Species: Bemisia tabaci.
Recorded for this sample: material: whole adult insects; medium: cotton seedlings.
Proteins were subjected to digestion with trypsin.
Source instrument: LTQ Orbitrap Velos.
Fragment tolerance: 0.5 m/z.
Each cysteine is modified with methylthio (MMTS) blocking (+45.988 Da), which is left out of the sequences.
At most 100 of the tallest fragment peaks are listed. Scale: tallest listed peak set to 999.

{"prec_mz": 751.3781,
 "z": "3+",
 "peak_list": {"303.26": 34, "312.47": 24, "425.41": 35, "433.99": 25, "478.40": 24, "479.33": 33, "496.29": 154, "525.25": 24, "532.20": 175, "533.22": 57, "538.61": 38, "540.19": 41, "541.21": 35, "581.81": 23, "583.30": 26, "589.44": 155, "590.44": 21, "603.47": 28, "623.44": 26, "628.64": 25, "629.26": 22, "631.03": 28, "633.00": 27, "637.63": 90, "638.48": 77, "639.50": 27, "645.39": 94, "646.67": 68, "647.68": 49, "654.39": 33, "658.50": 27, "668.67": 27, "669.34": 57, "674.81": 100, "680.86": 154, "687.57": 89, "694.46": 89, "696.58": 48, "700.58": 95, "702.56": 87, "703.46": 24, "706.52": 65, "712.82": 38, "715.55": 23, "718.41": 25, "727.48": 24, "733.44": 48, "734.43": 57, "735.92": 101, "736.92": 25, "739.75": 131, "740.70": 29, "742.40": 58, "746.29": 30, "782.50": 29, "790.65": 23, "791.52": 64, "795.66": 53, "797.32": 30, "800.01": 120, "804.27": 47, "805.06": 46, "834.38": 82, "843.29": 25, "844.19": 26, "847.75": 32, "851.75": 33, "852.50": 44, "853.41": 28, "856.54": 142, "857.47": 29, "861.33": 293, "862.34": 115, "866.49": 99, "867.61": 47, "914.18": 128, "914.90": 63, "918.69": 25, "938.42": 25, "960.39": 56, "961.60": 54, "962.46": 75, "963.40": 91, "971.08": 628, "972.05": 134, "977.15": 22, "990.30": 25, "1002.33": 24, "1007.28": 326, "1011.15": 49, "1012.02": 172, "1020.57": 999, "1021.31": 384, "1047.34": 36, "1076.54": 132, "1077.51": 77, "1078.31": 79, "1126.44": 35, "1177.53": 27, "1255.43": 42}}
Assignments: 303.26 -> y3 +AGR; 532.20 -> y5 +ND; 645.39 -> y6 +L; 746.29 -> y7 +T; 861.33 -> y8 +D; 960.39 -> y9 +V; 700.58 -> y13^2; 735.92 -> y14^2 +A; 800.01 -> y15^2 +Q; 856.54 -> y16^2 +I; 914.18 -> y17^2 +D; 971.08 -> y18^2 +N; 1020.57 -> y19^2 +V; 680.86 -> y19^3; 654.39 -> b6; 782.50 -> b7 +Q; 687.57 -> b13-18^2; 533.22 -> y5 isotope; 862.34 -> y8 isotope
Ranked matches: {"VLVNDIQAHQSSVDTLNDAGR": "99%"}
Modifications: none | Molecular formula: C93H154N30O35 | Theoretical neutral mass: 2251.1193 Da | Precursor mass error: -3.0 ppm | Intensity explained: 42% | Cleavages seen: 13 of 20 | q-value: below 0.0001 | From protein: Dystonin (BEMITA_LOCUS4293, A0A9P0A7J0)